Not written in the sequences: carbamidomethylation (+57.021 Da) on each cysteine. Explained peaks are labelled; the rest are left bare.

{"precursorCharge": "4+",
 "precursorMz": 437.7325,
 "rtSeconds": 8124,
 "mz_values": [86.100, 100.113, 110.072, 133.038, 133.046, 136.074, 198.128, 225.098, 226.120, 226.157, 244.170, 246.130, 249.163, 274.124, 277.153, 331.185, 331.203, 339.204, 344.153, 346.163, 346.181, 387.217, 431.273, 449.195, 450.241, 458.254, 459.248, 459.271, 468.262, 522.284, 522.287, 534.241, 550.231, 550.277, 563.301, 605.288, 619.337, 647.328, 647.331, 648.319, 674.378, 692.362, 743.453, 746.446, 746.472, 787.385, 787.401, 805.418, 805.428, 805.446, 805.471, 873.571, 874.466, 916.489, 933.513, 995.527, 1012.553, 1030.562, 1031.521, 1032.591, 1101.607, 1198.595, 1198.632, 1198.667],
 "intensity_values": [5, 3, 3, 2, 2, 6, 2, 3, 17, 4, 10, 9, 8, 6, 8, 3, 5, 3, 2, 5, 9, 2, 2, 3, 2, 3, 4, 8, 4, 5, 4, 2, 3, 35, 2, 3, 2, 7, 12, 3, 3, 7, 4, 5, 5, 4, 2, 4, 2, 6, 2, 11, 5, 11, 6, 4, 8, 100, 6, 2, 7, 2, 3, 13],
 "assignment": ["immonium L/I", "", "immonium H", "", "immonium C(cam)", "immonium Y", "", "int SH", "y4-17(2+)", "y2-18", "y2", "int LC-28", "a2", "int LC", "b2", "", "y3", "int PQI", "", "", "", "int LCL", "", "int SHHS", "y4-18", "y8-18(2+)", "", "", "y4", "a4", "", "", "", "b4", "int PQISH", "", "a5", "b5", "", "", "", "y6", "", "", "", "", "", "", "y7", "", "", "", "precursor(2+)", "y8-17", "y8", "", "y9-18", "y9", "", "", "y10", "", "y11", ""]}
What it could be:
#1 YLCLPAPQISHHSPK, 99%
Mods: only the fixed ones | Calculated mass: 1746.8876 Da | Bond coverage: 10 of 14 | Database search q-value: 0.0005 | From protein: Very low-density lipoprotein receptor isoform X1 (vldlr.L, A0A1L8HY46) | Taxon: Xenopus laevis | Neutral mass: 1746.901 Da

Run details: The sample derives from Xenopus laevis. The proteins were cleaved with trypsin.